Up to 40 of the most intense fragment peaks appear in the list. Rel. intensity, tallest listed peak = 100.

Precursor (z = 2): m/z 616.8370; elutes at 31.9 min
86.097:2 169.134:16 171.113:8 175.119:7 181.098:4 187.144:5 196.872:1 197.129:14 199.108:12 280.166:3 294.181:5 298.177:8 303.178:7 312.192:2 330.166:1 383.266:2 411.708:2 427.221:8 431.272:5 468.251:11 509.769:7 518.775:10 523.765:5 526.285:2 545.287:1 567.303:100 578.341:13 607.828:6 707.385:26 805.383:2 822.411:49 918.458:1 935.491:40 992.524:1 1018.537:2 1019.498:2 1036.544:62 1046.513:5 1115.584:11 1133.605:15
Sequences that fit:
1. VPTLDEFKQR (confidence 0.99)
Precursor error: +2.7 ppm
Explained intensity: 95%
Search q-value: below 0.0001
Species: Sordaria macrospora
Fragment matches:
175.119: y1
303.178: y2
431.272: y3
578.341: y4
707.385: y5
822.411: y6
411.708: y6++
935.491: y7
468.251: y7++
1036.544: y8
518.775: y8++
1133.605: y9
567.303: y9++
197.129: b2
298.177: b3
526.285: b5
805.383: y6-NH3
1018.537: y8-H2O
509.769: y8-H2O++
1115.584: y9-H2O
280.166: b3-H2O
169.134: a2
607.828: p-H2O++
171.113: PT-CO internal
181.098: PT-H2O internal
199.108: PT internal
294.181: PTL-H2O internal
312.192: PTL internal
330.166: TLD internal
427.221: PTLD internal
86.097: imm L/I

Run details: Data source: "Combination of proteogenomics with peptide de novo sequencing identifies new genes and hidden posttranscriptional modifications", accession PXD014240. Species sampled: Sordaria macrospora. The protein sample was treated with trypsin for digestion.